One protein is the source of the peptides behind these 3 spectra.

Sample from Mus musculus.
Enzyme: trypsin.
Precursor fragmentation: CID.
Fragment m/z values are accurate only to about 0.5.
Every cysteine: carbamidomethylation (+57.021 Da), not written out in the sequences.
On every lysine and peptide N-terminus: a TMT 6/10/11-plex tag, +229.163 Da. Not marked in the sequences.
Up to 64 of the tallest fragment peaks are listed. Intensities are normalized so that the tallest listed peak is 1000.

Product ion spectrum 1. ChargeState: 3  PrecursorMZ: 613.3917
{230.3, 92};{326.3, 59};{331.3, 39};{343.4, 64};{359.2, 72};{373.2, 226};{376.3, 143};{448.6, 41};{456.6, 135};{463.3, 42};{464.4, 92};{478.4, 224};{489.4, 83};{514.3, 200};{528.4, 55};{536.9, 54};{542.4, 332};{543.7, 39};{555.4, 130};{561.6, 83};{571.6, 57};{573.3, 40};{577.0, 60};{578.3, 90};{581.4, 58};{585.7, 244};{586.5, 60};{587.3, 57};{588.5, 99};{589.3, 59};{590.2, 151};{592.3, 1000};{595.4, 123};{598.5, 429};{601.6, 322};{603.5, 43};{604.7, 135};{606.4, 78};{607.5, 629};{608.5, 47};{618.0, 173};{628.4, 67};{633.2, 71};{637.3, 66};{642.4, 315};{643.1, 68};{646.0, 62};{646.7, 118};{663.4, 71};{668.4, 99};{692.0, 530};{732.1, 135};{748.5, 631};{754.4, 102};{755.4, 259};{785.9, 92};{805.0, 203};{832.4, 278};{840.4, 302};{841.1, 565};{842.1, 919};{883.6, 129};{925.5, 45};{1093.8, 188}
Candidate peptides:
1) TGKPIQSLVLPAR [confident]
Identified fragments: y3 343.4; y5 555.4; y6 668.4; y7 755.4; y8 883.6; y10 1093.8; y12²⁺ 754.4; b1 331.3; b3²⁺ 373.2; b6²⁺ 542.4; b7²⁺ 585.7; b8²⁺ 642.4; b9²⁺ 692.0; b10²⁺ 748.5; b12²⁺ 832.4; b7-H2O²⁺ 577.0; b5²⁺ or y11-H2O³⁺ 478.4; p-H2O³⁺ 607.5

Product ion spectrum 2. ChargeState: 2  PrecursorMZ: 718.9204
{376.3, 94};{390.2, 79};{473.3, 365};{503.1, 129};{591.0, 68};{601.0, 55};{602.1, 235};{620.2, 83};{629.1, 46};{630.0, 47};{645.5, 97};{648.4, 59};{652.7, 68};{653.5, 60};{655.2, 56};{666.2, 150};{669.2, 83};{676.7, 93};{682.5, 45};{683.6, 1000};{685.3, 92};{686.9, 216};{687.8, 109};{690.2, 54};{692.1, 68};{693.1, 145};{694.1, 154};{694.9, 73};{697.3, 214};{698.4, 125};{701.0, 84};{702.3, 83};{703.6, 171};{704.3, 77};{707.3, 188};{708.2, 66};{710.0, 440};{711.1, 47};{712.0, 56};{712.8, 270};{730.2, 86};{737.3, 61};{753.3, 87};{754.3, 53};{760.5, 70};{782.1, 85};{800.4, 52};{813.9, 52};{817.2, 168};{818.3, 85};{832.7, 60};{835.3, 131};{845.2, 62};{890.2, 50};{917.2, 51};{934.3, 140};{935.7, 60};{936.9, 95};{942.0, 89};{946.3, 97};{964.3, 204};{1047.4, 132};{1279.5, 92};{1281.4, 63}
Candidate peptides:
1) CLVQSFPK [confident]
Identified fragments: y2 473.3; y3 620.2; y4 707.3; y5 835.3; y6 934.3; y7 1047.4; b2 503.1; b3 602.1; b4 730.2; b5 817.2; b6 964.3; y4-NH3 690.2; y6-NH3 917.2; b6-H2O 946.3; p-H2O²⁺ 710.0; y4 isotope 708.2; b5 isotope 818.3

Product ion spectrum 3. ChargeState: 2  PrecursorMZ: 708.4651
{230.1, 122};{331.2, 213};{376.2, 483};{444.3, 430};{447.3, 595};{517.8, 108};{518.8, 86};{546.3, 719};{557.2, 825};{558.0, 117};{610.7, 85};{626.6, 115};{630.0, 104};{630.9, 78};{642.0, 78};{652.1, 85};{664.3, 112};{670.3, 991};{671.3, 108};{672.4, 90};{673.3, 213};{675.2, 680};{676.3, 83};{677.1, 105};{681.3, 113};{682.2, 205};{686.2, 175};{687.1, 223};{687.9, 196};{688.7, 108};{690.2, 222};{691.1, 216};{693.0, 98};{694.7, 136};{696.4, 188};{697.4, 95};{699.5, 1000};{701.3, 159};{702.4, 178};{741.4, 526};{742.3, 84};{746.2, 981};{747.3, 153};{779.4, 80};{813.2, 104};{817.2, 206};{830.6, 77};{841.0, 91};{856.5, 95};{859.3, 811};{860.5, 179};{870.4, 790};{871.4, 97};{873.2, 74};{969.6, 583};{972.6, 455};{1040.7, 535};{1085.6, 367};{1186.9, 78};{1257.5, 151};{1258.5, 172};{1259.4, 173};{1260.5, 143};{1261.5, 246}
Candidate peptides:
1) TLLLAEVAK [confident]
Identified fragments: y1 376.2; y2 447.3; y3 546.3; y4 675.2; y5 746.2; y6 859.3; y7 972.6; y8 1085.6; b1 331.2; b2 444.3; b3 557.2; b4 670.3; b5 741.4; b6 870.4; b7 969.6; b8 1040.7; p-H2O²⁺ 699.5; b4 isotope 671.3; y4 isotope 676.3; b5 isotope 742.3; y5 isotope 747.3; y6 isotope 860.5; b6 isotope 871.4

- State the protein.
  NACHT and WD repeat domain-containing protein 2 (Nwd2, Q6P5U7).